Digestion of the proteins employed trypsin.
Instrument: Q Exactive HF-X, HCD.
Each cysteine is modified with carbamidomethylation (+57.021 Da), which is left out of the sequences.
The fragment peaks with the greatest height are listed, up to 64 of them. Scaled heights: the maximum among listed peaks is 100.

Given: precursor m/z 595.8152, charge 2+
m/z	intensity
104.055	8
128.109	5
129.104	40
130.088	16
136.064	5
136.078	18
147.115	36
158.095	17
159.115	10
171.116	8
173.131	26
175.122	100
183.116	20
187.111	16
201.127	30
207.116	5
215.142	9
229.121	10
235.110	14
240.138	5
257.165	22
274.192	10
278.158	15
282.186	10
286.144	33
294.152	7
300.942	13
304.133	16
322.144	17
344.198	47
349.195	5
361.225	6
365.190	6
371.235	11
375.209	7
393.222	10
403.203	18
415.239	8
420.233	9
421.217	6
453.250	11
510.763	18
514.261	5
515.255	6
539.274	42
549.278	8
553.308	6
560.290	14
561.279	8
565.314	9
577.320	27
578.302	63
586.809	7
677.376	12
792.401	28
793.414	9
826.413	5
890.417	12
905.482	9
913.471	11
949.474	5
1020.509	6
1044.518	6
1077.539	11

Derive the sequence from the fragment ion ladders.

The precursor's neutral mass is 1189.616 Da, given m/z 595.8152 and charge 2+.

y series, read from the C-terminus, beginning at water plus a proton (19.018):
y1 147.115: +128.097 = K
y2 278.158: +131.043 = M
y3 349.195: +71.037 = A
y4 420.233: +71.038 = A
y5 549.278: +129.045 = E
y6 677.376: +128.098 = K
y7 792.401: +115.025 = D
y8 905.482: +113.081 = L/I
y9 1020.509: +115.027 = D
y10 1077.539: +57.030 = G
Gap from the last y ion to MH+: 113.08 = L/I

b series, read from the N-terminus, starting from a proton (1.007):
b2 171.116: +170.109 = a gap that fits A + V, or G + L/I (order open)
b3 286.144: +115.028 = D
b5 514.261: +228.117 = a gap that fits D + L/I, or E + V (order open)
b(n) 913.471: +399.210 = an unresolved gap
b(n) 1044.518: +131.047 = M
(MH+ - H2O) less the final b ion: 128.09 = K

The spectrum matches LGDIDKEAAMK, whose calculated mass is 1189.601 Da. The masses do not tell L from I, so that choice is not read from the ladders.

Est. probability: 99%
Peaks accounted for: 539.274 = y10++, 129.104 = y1-H2O, 147.115 = y1, 286.144 = b3, 792.401 = y7, 403.203 = y4-NH3, 510.763 = y9++, 130.088 = y1-NH3, 278.158 = y2, 677.376 = y6, 453.250 = y8++, 913.471 = b9, 1077.539 = y10, 420.233 = y4, 905.482 = y8, 171.116 = b2, 104.055 = M immonium, 549.278 = y5, 586.809 = precursor-H2O++, 1044.518 = b10, 1020.509 = y9, 349.195 = y3, 514.261 = b5